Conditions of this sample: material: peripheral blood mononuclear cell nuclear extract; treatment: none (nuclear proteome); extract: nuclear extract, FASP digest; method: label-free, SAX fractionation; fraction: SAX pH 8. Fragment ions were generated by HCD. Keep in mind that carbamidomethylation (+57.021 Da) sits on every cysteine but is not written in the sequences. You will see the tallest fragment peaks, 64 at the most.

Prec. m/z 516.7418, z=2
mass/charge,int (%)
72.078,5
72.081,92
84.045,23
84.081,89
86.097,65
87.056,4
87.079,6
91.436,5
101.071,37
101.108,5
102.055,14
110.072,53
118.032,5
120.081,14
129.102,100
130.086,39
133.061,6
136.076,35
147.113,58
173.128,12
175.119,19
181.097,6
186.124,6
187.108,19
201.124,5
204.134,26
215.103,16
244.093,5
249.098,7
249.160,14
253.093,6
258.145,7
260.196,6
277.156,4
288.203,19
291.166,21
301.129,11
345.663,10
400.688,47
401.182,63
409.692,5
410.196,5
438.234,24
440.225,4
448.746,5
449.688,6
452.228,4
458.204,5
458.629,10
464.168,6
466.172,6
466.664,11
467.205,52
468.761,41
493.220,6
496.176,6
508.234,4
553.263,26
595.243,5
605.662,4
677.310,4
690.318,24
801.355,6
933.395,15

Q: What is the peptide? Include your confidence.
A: VDQHDFSGK (confident)

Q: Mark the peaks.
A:
imm V: 72.081
imm Q-NH3: 84.045
imm K-NH3: 84.081
imm Q: 101.071
imm K: 101.108
imm H: 110.072
imm F: 120.081
y_1-H2O: 129.102
y_1-NH3: 130.086
y_1: 147.113
y_2-H2O: 186.124
a_2: 187.108
y_2: 204.134
b_2: 215.103
internal-DQ: 244.093
internal-HD: 253.093
y_3: 291.166
y_6++: 345.663
y_7-H2O++: 400.688
y_7-NH3++: 401.182
y_7++: 409.692
y_4: 438.234
y_8-H2O++: 458.204
y_8++: 467.205
internal-DQHD: 496.176
y_5: 553.263
b_5: 595.243
y_6: 690.318
y_7-NH3: 801.355
y_8: 933.395